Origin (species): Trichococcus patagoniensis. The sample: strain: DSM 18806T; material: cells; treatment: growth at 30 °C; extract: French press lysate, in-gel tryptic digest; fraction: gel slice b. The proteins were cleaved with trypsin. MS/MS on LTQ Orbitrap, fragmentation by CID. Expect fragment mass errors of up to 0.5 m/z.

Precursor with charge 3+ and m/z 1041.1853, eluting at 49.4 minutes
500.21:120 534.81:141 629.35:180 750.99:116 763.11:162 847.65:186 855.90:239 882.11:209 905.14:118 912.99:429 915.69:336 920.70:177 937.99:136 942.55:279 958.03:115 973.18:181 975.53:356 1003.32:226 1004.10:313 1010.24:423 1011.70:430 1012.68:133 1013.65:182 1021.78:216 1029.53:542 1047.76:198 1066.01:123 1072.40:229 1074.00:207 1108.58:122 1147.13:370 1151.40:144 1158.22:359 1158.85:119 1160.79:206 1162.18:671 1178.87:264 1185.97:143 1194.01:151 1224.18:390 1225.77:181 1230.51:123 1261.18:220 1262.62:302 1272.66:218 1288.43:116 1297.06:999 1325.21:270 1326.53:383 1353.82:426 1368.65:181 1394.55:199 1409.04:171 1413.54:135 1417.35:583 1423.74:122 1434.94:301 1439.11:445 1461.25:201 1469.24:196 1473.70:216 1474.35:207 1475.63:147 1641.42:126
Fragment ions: 975.53 [y9], 855.90 [y16^2], 1162.18 [y22^2], 1297.06 [y25^2], 1353.82 [y26^2], 937.99 [b17^2], 1074.00 [b20^2], 1474.35 [b28^2]
Leading candidate: TQWLNGVNGSQLLNDAYNASPTSMTAVLR (probable, 90%)
Calculated mass: 3120.5298 Da
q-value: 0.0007
Source protein: UDP-N-acetylmuramoyl-tripeptide--D-alanyl-D-alanine ligase (murF, A0A2T5IF31)